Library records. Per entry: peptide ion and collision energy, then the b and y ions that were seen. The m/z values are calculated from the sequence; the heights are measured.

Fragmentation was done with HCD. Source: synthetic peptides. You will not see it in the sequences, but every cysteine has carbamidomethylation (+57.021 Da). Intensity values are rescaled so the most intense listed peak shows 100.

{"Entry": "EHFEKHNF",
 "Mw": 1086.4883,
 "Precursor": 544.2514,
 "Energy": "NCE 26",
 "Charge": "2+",
 "data": [[267.1088, 100, "b2"], [280.1292, 22, "y2"], [414.1772, 15, "b3"], [417.1881, 35, "y3"], [461.7119, 54, "b7^2+"], [479.7301, 51, "y7^2+"], [543.2198, 20, "b4"], [674.3256, 37, "y5"], [821.3940, 90, "y6"]]}

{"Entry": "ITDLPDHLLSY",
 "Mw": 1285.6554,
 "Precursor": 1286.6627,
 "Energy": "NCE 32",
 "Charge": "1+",
 "data": [[330.1660, 22, "b3"], [443.2500, 11, "b4"], [540.3028, 3, "b5"], [632.3402, 23, "y5"], [655.3297, 6, "b6"], [747.3672, 5, "y6"], [792.3887, 92, "b7"], [844.4199, 45, "y7"], [905.4727, 100, "b8"], [957.5040, 25, "y8"], [1018.5568, 44, "b9"], [1105.5887, 17, "b10"]]}

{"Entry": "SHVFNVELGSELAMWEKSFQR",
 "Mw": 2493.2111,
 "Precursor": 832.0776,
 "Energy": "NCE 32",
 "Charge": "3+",
 "data": [[175.1190, 10, "y1"], [225.0982, 100, "b2"], [303.1775, 3, "y2"], [324.1666, 56, "b3"], [333.1901, 3, "y5^2+"], [450.2459, 4, "y3"], [471.2350, 9, "b4"], [490.7511, 7, "y7^2+"], [492.2509, 3, "b9^2+"], [537.2780, 18, "y4"], [556.2713, 6, "y8^2+"], [585.2780, 8, "b5"], [591.7899, 10, "y9^2+"], [600.2882, 3, "b11^2+"], [648.3319, 7, "y10^2+"], [665.3729, 19, "y5"], [684.3464, 11, "b6"], [712.8532, 3, "y11^2+"], [756.3692, 4, "y12^2+"], [784.8799, 11, "y13^2+"], [794.4155, 18, "y6"], [813.3890, 13, "b7"], [841.4219, 9, "y14^2+"], [905.9432, 11, "y15^2+"], [926.4730, 6, "b8"], [955.4775, 10, "y16^2+"], [980.4948, 29, "y7"], [983.4945, 5, "b9"], [1012.4990, 9, "y17^2+"], [1070.5265, 2, "b10"], [1086.0331, 22, "y18^2+"], [1111.5353, 24, "y8"], [1135.5674, 14, "y19^2+"], [1182.5724, 27, "y9"], [1199.5691, 9, "b11"], [1295.6565, 9, "y10"], [1383.6903, 4, "b13"], [1424.6991, 4, "y11"], [1511.7311, 5, "y12"], [1568.7526, 15, "y13"], [1681.8367, 6, "y14"], [1810.8793, 3, "y15"]]}

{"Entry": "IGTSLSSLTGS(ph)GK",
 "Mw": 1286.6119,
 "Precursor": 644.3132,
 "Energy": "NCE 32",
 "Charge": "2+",
 "data": [[147.1128, 100, "y1"], [171.1128, 53, "b2"], [204.1343, 22, "y2"], [272.1605, 29, "b3"], [359.1925, 24, "b4"], [472.2766, 47, "b5"], [642.2858, 28, "y6"], [729.3179, 34, "y7"], [816.3499, 92, "y8"], [929.4340, 25, "y9"], [1016.4660, 35, "y10"], [1174.5352, 37, "y12"]]}

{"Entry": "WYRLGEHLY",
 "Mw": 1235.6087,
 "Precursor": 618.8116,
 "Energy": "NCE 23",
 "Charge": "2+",
 "data": [[182.0812, 8, "y1"], [295.1652, 14, "y2"], [432.2242, 4, "y3"], [471.7327, 56, "b7^2+"], [506.2510, 3, "b3"], [525.7720, 1, "y8^2+"], [528.2747, 100, "b8^2+"], [676.3566, 1, "b5"], [731.3723, 2, "y6"], [805.3992, 9, "b6"], [887.4734, 4, "y7"], [942.4581, 29, "b7"], [1050.5367, 2, "y8"]]}

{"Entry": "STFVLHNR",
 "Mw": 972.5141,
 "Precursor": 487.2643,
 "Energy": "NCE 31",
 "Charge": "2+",
 "data": [[175.1190, 8, "y1"], [189.0870, 19, "b2"], [270.1561, 13, "y4^2+"], [289.1619, 14, "y2"], [319.6903, 13, "y5^2+"], [336.1554, 19, "b3"], [393.2245, 36, "y6^2+"], [426.2208, 54, "y3"], [435.2238, 10, "b4"], [443.7483, 10, "y7^2+"], [539.3049, 100, "y4"], [638.3733, 64, "y5"], [785.4417, 55, "y6"], [886.4894, 1, "y7"]]}

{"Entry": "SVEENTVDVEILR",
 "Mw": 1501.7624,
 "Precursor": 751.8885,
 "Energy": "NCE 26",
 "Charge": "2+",
 "data": [[175.1190, 16, "y1"], [187.1077, 94, "b2"], [288.2030, 24, "y2"], [316.1503, 48, "b3"], [401.2871, 21, "y3"], [445.1929, 21, "b4"], [529.7957, 2, "y9^2+"], [530.3297, 39, "y4"], [559.2358, 8, "b5"], [594.3170, 1, "y10^2+"], [629.3981, 28, "y5"], [658.8383, 9, "y11^2+"], [660.2835, 12, "b6"], [744.4250, 100, "y6"], [759.3519, 2, "b7"], [843.4935, 55, "y7"], [874.3788, 2, "b8"], [944.5411, 38, "y8"], [1058.5841, 48, "y9"], [1187.6266, 35, "y10"], [1316.6692, 27, "y11"]]}